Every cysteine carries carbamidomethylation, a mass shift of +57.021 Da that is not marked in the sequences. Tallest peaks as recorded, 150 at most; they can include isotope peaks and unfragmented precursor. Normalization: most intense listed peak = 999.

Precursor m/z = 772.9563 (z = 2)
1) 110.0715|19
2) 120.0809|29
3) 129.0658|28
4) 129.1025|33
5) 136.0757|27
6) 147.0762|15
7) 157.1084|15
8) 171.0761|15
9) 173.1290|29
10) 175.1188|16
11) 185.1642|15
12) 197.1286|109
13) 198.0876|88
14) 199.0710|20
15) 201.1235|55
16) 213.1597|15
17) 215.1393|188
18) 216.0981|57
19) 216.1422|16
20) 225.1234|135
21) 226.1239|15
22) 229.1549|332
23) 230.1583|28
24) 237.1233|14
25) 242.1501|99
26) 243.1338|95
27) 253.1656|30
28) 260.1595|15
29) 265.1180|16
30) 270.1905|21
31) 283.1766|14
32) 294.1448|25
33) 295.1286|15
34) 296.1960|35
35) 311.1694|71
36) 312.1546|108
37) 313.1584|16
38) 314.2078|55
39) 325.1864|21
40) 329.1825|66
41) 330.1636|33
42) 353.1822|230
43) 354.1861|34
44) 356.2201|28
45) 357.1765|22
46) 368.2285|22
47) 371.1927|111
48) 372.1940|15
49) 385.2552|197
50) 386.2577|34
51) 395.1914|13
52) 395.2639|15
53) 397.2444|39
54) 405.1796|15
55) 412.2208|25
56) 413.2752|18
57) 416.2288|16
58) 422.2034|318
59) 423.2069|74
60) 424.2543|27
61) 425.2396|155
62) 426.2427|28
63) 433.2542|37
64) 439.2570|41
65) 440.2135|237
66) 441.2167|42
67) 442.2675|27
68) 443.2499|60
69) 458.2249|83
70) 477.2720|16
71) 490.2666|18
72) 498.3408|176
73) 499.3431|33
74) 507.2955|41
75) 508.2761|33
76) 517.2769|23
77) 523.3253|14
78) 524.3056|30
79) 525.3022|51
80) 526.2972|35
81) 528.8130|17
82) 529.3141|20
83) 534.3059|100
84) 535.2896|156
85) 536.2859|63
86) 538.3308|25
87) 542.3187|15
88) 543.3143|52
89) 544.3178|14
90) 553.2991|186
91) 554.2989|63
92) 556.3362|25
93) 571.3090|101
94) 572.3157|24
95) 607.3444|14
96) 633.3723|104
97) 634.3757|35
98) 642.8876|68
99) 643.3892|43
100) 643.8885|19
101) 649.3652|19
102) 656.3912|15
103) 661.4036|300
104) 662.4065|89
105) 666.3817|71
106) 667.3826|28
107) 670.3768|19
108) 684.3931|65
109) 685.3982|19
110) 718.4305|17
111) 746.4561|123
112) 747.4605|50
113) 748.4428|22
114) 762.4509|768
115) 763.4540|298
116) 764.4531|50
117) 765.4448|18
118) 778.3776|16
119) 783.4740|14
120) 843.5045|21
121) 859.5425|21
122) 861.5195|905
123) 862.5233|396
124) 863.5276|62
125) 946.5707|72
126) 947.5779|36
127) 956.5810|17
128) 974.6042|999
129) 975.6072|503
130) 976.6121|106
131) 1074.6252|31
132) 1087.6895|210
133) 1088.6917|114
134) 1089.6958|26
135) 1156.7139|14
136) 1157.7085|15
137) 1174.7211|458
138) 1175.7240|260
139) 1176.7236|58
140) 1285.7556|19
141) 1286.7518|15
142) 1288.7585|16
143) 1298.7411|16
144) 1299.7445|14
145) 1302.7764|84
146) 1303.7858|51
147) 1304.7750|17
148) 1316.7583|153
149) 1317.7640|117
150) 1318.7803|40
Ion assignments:
- y8, 974.6042
- y7, 861.5195
- y6, 762.4509
- y8 isotope, 975.6072
- y10, 1174.7211
- y7 isotope, 862.5233
- y2, 229.1549
- y5, 661.4036
- y6 isotope, 763.4540
- y10 isotope, 1175.7240
- b4-H2O, 440.2135
- b3-H2O, 353.1822
- y9, 1087.6895
- y3, 385.2552
- a2, 215.1393
- b5-H2O, 553.2991
- y4, 498.3408
- b11, 1316.7583
- b2-H2O, 225.1234
- b11 isotope, 1317.7640
- y9 isotope, 1088.6917
- b3, 371.1927
- y8 2nd isotope, 976.6121
- b5, 571.3090
- internal TYLR, 534.3059
- internal LQ, 242.1501
- b2, 243.1338
- y5 isotope, 662.4065
- internal QS-H2O, 198.0876
- y11, 1302.7764
- b4, 458.2249
- internal LQS-H2O, 311.1694
- b6-H2O, 666.3817
- y11-H2O++, 642.8876
- internal LQS, 329.1825
- b6, 684.3931
- b5-H2O isotope, 554.2989
- y7 2nd isotope, 863.5276
- y10 2nd isotope, 1176.7236
- internal QS, 216.0981
- internal SLL, 314.2078
- internal SL, 201.1235
- a5, 543.3143
- y11 isotope, 1303.7858
- y6 2nd isotope, 764.4531
- y11-H2O++ isotope, 643.3892
- b4-H2O isotope, 441.2167
- internal YLR, 433.2542
- internal SLL-H2O, 296.1960
- b3-H2O isotope, 354.1861
- y3 isotope, 386.2577
- y4 isotope, 499.3431
- internal SL-CO, 173.1290
- b6-H2O isotope, 667.3826
- y2 isotope, 230.1583
- internal LQSL, 442.2675
- imm. Y, 136.0757
- y9 2nd isotope, 1089.6958
- b5 isotope, 572.3157
- y3-NH3, 368.2285
- y7-H2O, 843.5045
- internal LR, 270.1905
- y11-H2O++ 2nd isotope, 643.8885
- y11-NH3, 1285.7556
- b6 isotope, 685.3982
- internal SLLV, 413.2752
- b7-H2O, 765.4448
- a2 isotope, 216.1422
- b11-H2O, 1298.7411
- a11, 1288.7585
- internal LVTY, 477.2720
- internal TY, 265.1180
- y10-H2O isotope, 1157.7085
- b3 isotope, 372.1940
- y11-NH3 isotope, 1286.7518
- internal LV, 213.1597
- internal LV-CO, 185.1642
- b11-H2O isotope, 1299.7445
- y10-H2O, 1156.7139
- internal TY-CO, 237.1233
- a5 isotope, 544.3178
Peptide: ELQSLLVTYLRPL (confidence 99%)
Modified residues: none | Molecular formula: C72H121N17O20 | Precursor mass error: +0.4 ppm | Share of listed intensity explained: 78% | Backbone bonds with an ion: 10 of 12 | Protein match: Rho guanine nucleotide exchange factor 6 (ARHGEF6, Q15052) | Organism: Homo sapiens | Measured neutral mass: 1543.898 Da | Residues whose order the peaks leave open: E1-L2, P12-L13

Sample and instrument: Sample origin: Homo sapiens. Ions fragmented via HCD.